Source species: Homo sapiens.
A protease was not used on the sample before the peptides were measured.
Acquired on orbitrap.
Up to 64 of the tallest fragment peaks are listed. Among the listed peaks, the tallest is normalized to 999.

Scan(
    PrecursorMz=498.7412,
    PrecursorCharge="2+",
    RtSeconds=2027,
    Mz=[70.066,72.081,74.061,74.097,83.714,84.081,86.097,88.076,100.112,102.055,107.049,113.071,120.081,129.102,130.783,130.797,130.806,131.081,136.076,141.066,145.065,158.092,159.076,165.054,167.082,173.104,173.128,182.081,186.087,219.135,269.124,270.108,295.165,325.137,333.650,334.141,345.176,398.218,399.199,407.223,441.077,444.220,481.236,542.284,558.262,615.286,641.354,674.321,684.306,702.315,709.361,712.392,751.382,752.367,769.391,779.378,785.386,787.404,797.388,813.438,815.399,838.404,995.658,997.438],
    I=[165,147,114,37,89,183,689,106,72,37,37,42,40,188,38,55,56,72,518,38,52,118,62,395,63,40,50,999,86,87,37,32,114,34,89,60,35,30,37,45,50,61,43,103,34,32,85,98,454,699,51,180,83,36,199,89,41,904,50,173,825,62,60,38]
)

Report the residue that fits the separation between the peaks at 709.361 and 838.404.
Gap 129.043: glutamate (E), residue mass 129.043.

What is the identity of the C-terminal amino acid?
Y = tyrosine.

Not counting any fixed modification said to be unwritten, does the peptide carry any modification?
The answer is no.

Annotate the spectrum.
74.06 Imm-T; 86.10 Imm-L/I; 102.06 Imm-E; 131.08 a2; 136.08 Imm-Y; 141.07 b2-H2O; 159.08 b2; 182.08 y1; 270.11 b3-H2O; 295.17 y2; 399.20 b8-H2O^2+; 444.22 b4; 558.26 b5; 615.29 b6; 674.32 a7; 684.31 b7-H2O; 702.32 b7; 709.36 y6; 787.40 a8; 797.39 b8-H2O; 815.40 b8; 838.40 y7

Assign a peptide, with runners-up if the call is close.
GTERNGSLY
Conf.: 99%

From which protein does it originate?
Arf-GAP with SH3 domain, ANK repeat and PH domain-containing protein 2 (ASAP2, O43150), residues 305 to 313.

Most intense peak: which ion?
Assignment for m/z 182.081: y1, i.e. the last residue (Y), charge 1+.

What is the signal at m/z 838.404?
The ion observed at m/z 838.404 is y7. It represents the last 7 residues (ERNGSLY), charge 1+.

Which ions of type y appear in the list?
y1, y2, y6 and y7.